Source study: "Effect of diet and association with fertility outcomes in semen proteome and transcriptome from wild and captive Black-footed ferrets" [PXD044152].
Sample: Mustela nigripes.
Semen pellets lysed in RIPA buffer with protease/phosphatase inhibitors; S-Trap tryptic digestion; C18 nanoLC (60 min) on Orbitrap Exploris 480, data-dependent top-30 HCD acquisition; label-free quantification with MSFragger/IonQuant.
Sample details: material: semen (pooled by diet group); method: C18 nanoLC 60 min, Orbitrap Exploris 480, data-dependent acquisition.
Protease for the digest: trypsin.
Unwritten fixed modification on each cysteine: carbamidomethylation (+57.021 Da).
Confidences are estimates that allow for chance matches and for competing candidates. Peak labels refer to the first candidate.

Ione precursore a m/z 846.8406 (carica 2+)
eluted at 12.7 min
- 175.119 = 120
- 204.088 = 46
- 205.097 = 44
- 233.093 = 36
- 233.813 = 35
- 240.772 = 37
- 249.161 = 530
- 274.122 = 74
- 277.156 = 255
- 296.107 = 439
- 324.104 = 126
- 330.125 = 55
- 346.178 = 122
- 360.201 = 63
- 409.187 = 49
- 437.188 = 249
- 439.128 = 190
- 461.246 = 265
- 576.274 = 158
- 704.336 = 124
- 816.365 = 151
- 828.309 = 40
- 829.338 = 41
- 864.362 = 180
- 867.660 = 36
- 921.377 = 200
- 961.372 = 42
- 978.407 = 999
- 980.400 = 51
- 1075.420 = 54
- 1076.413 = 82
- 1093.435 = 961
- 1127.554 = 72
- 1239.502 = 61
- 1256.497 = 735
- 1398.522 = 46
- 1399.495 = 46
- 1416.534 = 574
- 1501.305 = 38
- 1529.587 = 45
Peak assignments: [(978.407, "y9"), (1093.435, "y10"), (1256.497, "y11"), (1416.534, "y12"), (249.161, "a2"), (296.107, "internal-CY-CO"), (461.246, "y4"), (277.156, "b2"), (437.188, "b3"), (921.377, "y8"), (439.128, "internal-CYD"), (864.362, "y7"), (576.274, "y5"), (324.104, "internal-CY"), (704.336, "y6"), (175.119, "y1"), (1076.413, "y10-NH3"), (274.122, "internal-LC"), (360.201, "y3"), (1075.420, "y10-H2O"), (409.187, "a3"), (1399.495, "y12-NH3"), (1398.522, "y12-H2O"), (1529.587, "y13"), (961.372, "y9-NH3")]
Candidate: YLCYDGGCQDTNAR, probability 99%
Modifications: only the fixed ones; Monoisotopic mass: 1691.6668 Da; Explained intensity: 88%; Bonds covered: 12 of 13; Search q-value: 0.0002; From protein: Disintegrin and metalloproteinase domain-containing protein 32 isoform X1 (ADAM32, A0A8U0RKX5); Residues: 488-501; Residues the ladder does not order: N12-A13